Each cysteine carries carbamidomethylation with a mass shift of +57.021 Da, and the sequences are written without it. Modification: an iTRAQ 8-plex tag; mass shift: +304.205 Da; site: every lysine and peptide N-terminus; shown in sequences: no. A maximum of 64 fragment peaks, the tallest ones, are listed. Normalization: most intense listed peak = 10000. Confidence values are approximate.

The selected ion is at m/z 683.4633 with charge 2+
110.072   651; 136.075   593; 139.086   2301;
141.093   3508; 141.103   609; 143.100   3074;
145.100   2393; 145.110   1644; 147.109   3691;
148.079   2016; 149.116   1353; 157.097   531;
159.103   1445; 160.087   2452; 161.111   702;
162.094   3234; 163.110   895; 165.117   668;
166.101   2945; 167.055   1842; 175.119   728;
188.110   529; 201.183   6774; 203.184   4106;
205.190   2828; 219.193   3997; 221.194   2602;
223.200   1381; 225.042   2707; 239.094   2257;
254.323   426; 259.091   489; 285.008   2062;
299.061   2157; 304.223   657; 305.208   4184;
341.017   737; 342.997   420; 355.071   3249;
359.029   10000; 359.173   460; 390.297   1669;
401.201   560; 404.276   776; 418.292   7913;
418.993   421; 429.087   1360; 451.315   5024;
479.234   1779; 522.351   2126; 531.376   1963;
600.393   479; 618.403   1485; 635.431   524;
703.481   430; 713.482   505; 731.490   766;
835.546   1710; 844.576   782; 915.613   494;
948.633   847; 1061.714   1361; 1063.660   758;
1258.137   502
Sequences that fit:
* ILSLLAK - 50%
* LLSILAK - 50%
The sequence fits with Ile and with Leu.
Observed mass: 1364.912 Da
Ion assignments, taking the likeliest candidate:
* 305.208 = cleaved tag
* 390.297 = a1
* 418.292 = b1
* 451.315 = y1
* 522.351 = y2
* 531.376 = b2
* 600.393 = b3-H2O
* 618.403 = b3
* 635.431 = y3
* 713.482 = b4-H2O
* 731.490 = b4
* 835.546 = y5
* 844.576 = b5
* 915.613 = b6
* 948.633 = y6

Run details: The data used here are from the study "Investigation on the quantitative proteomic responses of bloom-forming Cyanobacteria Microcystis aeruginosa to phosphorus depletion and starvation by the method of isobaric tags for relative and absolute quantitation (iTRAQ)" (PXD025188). Material from Microcystis aeruginosa was analysed. For digestion, trypsin was used. MS instrument: Q Exactive HF | fragmentation: HCD.